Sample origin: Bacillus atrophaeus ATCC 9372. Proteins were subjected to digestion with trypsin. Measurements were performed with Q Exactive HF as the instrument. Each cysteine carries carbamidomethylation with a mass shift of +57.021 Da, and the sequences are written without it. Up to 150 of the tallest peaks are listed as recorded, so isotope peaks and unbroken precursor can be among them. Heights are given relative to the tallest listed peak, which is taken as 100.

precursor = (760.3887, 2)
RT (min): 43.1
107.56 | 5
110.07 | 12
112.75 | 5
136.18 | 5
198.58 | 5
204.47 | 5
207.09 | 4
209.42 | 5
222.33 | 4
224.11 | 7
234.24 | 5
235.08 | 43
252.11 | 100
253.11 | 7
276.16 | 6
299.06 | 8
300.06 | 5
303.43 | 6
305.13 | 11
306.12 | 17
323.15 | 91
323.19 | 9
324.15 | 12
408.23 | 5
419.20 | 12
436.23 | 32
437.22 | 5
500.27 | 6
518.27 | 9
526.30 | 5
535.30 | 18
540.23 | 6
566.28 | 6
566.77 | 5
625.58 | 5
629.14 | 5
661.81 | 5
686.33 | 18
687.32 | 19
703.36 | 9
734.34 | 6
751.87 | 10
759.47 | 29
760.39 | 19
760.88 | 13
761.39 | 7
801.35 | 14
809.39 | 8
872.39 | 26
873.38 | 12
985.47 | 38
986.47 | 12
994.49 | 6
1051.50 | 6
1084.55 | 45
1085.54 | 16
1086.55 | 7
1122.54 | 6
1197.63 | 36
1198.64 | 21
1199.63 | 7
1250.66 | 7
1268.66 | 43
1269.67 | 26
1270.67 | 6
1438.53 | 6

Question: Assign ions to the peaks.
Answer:
276.16	y_2
526.30	y_4
686.33	y_5
801.35	y_6
872.39	y_7
985.47	y_8
1084.55	y_9
1197.63	y_10
1268.66	y_11
703.36	y_12++
252.11	b_2
323.15	b_3
436.23	b_4
535.30	b_5
994.49	b_9
1250.66	y_11-H2O
235.08	b_2-NH3
305.13	b_3-H2O
306.12	b_3-NH3
419.20	b_4-NH3
518.27	b_5-NH3
224.11	a_2
751.87	parent-NH3++
760.39	parent++
540.23	CHLE internal
110.07	imm. H
253.11	b_2 13C
324.15	b_3 13C
1085.54	y_9 13C
1086.55	y_9 13C2
1198.64	y_10 13C
1199.63	y_10 13C2
1269.67	y_11 13C
1270.67	y_11 13C2

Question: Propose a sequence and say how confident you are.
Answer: NHAIVLADCHLEK (prob. 99%)